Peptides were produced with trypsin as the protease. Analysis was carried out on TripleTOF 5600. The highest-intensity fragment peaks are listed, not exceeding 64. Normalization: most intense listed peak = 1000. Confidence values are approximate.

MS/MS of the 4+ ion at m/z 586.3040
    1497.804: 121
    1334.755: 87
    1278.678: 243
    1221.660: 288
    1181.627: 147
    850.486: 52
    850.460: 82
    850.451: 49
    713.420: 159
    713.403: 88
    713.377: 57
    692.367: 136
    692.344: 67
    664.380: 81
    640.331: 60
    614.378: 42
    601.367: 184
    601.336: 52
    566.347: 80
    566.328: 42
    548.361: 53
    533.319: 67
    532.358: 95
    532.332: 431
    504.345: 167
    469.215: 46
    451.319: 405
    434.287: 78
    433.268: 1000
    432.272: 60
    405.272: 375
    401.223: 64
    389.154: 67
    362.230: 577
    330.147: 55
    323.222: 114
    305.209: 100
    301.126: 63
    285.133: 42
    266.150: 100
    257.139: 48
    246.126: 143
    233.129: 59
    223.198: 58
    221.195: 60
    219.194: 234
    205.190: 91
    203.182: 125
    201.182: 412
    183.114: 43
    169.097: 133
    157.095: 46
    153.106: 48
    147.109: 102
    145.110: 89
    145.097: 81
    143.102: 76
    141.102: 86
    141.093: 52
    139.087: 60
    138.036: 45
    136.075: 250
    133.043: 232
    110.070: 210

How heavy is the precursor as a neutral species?
2341.187 Da, which is the difference m/z − 1.00728 multiplied by 4.

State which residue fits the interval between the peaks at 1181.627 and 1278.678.
Taking the difference yields 97.051, in agreement with proline (P), residue mass 97.053.

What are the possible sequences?
1. (itraq8)-GAVC(cam)LDGSPPAYHFDK(itraq8) 99%

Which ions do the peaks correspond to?
m/z 110.070: H immonium
m/z 133.043: C(cam) immonium
m/z 136.075: Y immonium
m/z 141.102: PA-CO internal
m/z 169.097: PA internal
m/z 257.139: HF-CO internal
m/z 266.150: PPA internal
m/z 285.133: HF internal
m/z 362.230: b1
m/z 405.272: a2
m/z 433.268: b2
m/z 434.287: y1-NH3
m/z 451.319: y1
m/z 469.215: PAYH internal
m/z 504.345: a3
m/z 532.332: b3
m/z 566.347: y2
m/z 692.367: b4
m/z 713.420: y3
m/z 850.460: y4
m/z 1181.627: y7
m/z 1278.678: y8

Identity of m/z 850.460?
Peak at m/z 850.460, assigned y4: the last 4 residues (HFDK), charge 1+.